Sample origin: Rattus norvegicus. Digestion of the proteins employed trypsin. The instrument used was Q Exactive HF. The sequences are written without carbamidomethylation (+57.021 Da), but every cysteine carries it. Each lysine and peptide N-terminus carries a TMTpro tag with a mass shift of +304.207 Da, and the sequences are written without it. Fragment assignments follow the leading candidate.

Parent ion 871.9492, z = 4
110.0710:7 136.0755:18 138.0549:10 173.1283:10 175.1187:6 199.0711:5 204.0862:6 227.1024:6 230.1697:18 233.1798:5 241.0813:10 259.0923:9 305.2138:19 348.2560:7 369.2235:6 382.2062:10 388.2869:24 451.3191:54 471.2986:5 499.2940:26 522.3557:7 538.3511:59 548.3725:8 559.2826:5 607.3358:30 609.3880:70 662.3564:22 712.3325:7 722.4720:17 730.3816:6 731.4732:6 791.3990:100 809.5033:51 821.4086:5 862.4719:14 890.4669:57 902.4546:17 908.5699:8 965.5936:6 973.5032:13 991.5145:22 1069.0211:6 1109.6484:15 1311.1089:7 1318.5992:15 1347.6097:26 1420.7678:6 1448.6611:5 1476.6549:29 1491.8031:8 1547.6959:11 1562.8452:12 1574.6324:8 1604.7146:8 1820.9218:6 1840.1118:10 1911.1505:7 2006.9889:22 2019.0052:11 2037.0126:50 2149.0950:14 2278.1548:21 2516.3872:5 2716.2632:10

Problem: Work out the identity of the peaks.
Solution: 110.07 (imm(H)); 136.08 (imm(Y)); 305.21 (intact tag); 451.32 (y1); 471.30 (a2); 499.29 (b2); 538.35 (y2); 559.28 (b8-H3PO4++); 609.39 (y3); 662.36 (b3); 712.33 (b14+++); 722.47 (y4); 731.47 (int. GKLQ); 791.40 (b4); 809.50 (y5); 862.47 (a5); 890.47 (b5); 908.57 (y6); 965.59 (y7); 973.50 (b6-H2O); 991.51 (b6); 1109.65 (y9); 1347.61 (b10-H3PO4); 1476.65 (b11-H3PO4); 1547.70 (b12-H3PO4); 1574.63 (b11); 1604.71 (b13-H3PO4); 1840.11 (y13); 1911.15 (y14); 2037.01 (b14-H3PO4); 2278.15 (b16-H3PO4)

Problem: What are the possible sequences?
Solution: GHYEVTGS(+79.97)DDEAGKLQGSGVSLASK (confident, 98%)

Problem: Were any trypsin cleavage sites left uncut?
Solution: Yes: after K14 (1 in all).

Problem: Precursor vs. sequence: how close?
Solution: The m/z calculates to 871.9499, so the error is -0.8 ppm.